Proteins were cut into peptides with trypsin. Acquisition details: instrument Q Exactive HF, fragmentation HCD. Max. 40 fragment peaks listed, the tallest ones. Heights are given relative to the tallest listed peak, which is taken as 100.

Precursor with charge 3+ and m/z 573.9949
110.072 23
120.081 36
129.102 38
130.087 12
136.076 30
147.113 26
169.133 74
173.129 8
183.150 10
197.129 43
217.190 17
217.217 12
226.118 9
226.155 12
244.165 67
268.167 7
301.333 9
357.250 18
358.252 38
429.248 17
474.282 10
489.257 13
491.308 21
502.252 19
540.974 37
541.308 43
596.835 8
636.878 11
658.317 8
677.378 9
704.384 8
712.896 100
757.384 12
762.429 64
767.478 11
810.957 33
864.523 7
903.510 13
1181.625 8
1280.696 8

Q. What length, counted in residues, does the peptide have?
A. Length: 16 residues.

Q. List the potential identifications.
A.
  VPVAIRVLDVNDNAPK (secure)

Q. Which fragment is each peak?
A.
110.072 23 ?
120.081 36 ?
129.102 38 y1-H2O
130.087 12 y1-NH3
136.076 30 ?
147.113 26 y1
169.133 74 a2
173.129 8 ?
183.150 10 ?
197.129 43 b2
217.190 17 ?
217.217 12 ?
226.118 9 ?
226.155 12 y2-H2O
244.165 67 y2
268.167 7 int. PVA
301.333 9 ?
357.250 18 ?
358.252 38 ?
429.248 17 y4
474.282 10 ?
489.257 13 ?
491.308 21 ?
502.252 19 ?
540.974 37 y15+++
541.308 43 y15+++ isotope
596.835 8 ?
636.878 11 ?
658.317 8 y6
677.378 9 y12++
704.384 8 y13-NH3++
712.896 100 y13++
757.384 12 y7
762.429 64 y14++
767.478 11 ?
810.957 33 y15++
864.523 7 ?
903.510 13 ?
1181.625 8 ?
1280.696 8 ?